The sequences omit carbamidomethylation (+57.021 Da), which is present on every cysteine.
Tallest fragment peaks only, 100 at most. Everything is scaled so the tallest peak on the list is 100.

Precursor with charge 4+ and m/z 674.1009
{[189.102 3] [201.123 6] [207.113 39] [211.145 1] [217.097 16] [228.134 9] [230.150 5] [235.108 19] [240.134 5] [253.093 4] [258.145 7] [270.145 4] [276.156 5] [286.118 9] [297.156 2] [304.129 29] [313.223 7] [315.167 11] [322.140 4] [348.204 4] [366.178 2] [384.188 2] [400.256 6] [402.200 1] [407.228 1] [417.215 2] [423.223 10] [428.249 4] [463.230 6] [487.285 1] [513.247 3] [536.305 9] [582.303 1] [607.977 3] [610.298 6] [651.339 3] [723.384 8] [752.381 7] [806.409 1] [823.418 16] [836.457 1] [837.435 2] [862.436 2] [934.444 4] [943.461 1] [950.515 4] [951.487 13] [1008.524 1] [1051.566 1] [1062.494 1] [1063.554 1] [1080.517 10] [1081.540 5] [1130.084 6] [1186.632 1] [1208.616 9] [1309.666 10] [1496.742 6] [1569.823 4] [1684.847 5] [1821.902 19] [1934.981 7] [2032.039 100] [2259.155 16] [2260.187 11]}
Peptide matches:
1) FSSLGGIPLHDFITKEQATDIFEK	0.99
Modifications: none; Theoretical neutral mass: 2692.3748 Da; Intensity explained: 84%; Bond coverage: 18 of 23; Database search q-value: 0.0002; Neutral mass: 2692.374 Da; Stretches of unproven order: F1-S2, G5-I7, F12-I13, E23-K24
Peak identities:
ion	m/z
y17	2032.039
a2	207.113
b3-H2O	304.129
y15	1821.902
b2	235.108
b2-H2O	217.097
y20	2259.155
y7	823.418
y8	951.487
internal SLGG	315.167
y11	1309.666
y3	423.223
y9	1080.517
y4	536.305
internal LGG	228.134
y10	1208.616
internal PLHDFI	723.384
y6	752.381
y2-H2O	258.145
y16	1934.981
internal PLHDF	610.298
internal SL	201.123
y20²⁺	1130.084
internal PLHD	463.230
y2	276.156
internal TK	230.150
y14	1684.847
y13	1569.823
y8-NH3	934.444
internal HD	253.093
b3	322.140
internal PLH	348.204
y15³⁺	607.977
y5	651.339
internal LHDF	513.247
internal LHD	366.178
b4-H2O	417.215
internal IP	211.145
y21²⁺	1186.632
y9-H2O	1062.494

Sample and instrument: Taxonomy: Nitrososphaera viennensis EN76. Experimental condition: strain: EN76; material: cells; treatment: copper limitation (TETA chelator); time: 13 days; extract: TRIzol protein extract. Protease for the digest: trypsin. For these measurements the instrument was Q Exactive Plus. The peak lists were processed by MaxQuant, which moves fragments of known charge to their 1+ m/z.